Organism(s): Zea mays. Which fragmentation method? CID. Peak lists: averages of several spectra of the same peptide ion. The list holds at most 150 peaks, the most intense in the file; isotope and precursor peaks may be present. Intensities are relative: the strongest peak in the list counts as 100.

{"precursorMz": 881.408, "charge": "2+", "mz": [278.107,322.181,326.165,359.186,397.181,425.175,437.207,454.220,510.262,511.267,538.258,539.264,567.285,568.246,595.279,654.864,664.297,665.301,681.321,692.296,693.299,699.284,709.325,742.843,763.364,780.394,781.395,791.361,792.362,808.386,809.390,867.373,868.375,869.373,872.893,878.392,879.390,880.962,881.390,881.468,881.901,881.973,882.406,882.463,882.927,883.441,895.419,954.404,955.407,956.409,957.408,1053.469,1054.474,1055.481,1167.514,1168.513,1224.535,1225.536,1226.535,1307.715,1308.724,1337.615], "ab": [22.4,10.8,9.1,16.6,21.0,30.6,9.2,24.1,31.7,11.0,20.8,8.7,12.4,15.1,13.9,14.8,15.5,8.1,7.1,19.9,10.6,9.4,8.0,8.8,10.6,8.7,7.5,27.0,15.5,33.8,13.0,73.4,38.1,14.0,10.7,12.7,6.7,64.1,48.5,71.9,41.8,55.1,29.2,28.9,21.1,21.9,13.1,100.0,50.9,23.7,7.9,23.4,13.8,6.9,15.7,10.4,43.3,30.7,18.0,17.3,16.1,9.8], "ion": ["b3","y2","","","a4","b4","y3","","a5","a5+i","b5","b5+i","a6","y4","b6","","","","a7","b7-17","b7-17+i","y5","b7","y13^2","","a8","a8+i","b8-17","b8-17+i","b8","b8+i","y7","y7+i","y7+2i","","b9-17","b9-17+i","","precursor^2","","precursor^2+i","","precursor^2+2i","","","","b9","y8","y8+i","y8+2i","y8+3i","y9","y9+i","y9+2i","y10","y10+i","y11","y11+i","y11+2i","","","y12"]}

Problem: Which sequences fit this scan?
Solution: GGYFLGNVSPAMMDFR 99%

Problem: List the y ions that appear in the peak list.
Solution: y2, y3, y4, y5, y7, y8, y9, y10, y11, y12 and y13.

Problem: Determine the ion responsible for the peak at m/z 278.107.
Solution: The peak at m/z 278.107 is assigned to b3, which represents the first 3 residues (GGY), charge 1+.